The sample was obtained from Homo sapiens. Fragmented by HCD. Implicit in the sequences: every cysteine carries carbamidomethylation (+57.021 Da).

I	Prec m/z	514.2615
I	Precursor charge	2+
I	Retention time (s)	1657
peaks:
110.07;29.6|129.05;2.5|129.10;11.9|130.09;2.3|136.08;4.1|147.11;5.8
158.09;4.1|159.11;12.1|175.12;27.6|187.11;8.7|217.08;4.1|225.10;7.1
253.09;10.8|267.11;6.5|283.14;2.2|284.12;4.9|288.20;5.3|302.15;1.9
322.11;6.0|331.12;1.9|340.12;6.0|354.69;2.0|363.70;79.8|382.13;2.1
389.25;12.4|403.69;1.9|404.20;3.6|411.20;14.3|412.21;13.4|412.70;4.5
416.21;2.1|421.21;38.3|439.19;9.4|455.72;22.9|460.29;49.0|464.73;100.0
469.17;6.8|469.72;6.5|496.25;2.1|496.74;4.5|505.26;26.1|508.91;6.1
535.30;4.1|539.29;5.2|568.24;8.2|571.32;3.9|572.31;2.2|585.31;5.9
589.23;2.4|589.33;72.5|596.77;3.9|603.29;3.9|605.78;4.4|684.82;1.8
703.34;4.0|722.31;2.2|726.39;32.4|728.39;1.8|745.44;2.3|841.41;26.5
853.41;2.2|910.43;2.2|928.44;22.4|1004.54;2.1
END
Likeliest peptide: VSDHEATLR
Est. probability: 99%
Elemental formula: C42H70N14O16
Theoretical neutral mass: 1026.5094 Da
Precursor error: -0.9 ppm
Observed mass: 1026.508 Da
Order not fixed by the main ion series: none
Ions assigned: y1 175.12; y2 288.20; y3 389.25; y4 460.29; y5 589.33; y6 726.39; y6^2 363.70; y7 841.41; y7^2 421.21; y8 928.44; y8^2 464.73; b2 187.11; b4 439.19; b5 568.24; b8 853.41; y1-17 158.09; y5-18 571.32; y6-18^2 354.69; y7-18^2 412.21; y8-18 910.43; y8-18^2 455.72; b3-18 284.12; b7-18 722.31; a2 159.11; a4 411.20; parent-18^2 505.26; internal-DH-28 225.10; internal-DH 253.09; internal-HE 267.11; internal-SDH-18 322.11; internal-SDH 340.12; internal-DHE 382.13; internal-SDHE 469.17; imm H 110.07